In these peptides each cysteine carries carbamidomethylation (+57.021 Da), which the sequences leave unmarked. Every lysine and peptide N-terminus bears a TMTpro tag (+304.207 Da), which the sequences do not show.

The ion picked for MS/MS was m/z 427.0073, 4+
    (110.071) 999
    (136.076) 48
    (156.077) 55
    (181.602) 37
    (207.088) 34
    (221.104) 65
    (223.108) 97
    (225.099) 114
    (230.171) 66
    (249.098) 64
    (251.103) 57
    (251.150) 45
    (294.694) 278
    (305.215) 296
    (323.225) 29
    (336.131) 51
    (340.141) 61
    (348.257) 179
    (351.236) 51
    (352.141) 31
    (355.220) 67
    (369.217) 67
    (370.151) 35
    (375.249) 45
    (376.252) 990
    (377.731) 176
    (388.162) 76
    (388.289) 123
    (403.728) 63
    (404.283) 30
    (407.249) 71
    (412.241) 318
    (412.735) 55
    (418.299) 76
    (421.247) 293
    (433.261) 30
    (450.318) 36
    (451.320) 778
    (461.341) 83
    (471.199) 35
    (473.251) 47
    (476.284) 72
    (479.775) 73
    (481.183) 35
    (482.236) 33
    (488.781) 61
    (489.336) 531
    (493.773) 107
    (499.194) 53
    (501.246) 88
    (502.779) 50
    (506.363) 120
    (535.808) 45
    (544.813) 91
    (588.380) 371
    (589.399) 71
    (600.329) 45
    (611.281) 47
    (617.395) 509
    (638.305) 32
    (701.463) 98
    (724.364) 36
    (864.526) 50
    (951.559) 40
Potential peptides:
- ALQHSYLHK: very strong, 99%
Mods: only the fixed ones; Formula: C66[13C]14H127N17[15N]4O19; Monoisotopic mass: 1703.9968 Da; Precursor error: +1.9 ppm; Bonds covered: 8 of 8; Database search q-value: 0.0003; Neutral mass: 1704.000 Da; Order not shown by the fragments: none
Marked peaks: 110.07 [imm H] | 136.08 [imm Y] | 207.09 [int(HS-H2O)] | 223.11 [int(SY-CO)] | 225.10 [int(HS)] | 251.10 [int(SY)] | 251.15 [int(LH)] | 294.69 [y2^2+] | 305.22 [intact tag] | 348.26 [a1] | 351.24 [y3^2+] | 369.22 [b4-NH3^2+] | 370.15 [int(HSY-H2O)] | 376.25 [b1] | 377.73 [b4^2+] | 388.16 [int(HSY)] | 412.24 [b5-H2O^2+] | 412.74 [b5-NH3^2+] | 421.25 [b5^2+] | 451.32 [y1] | 461.34 [a2] | 476.28 [y5^2+] | 489.34 [b2] | 493.77 [b6-H2O^2+] | 501.25 [int(HSYL)] | 502.78 [b6^2+] | 535.81 [y6-H2O^2+] | 544.81 [y6^2+] | 588.38 [y2] | 589.40 [a3] | 600.33 [y7-NH3^2+] | 617.40 [b3] | 701.46 [y3] | 864.53 [y4] | 951.56 [y5]

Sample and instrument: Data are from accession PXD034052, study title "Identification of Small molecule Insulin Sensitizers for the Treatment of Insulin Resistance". Organism(s): Mus musculus. Recorded for this sample: multiplex: pooled TMTpro-16plex channels of mixed experimental conditions. Digestion: trypsin. These are HCD spectra acquired on Orbitrap Eclipse.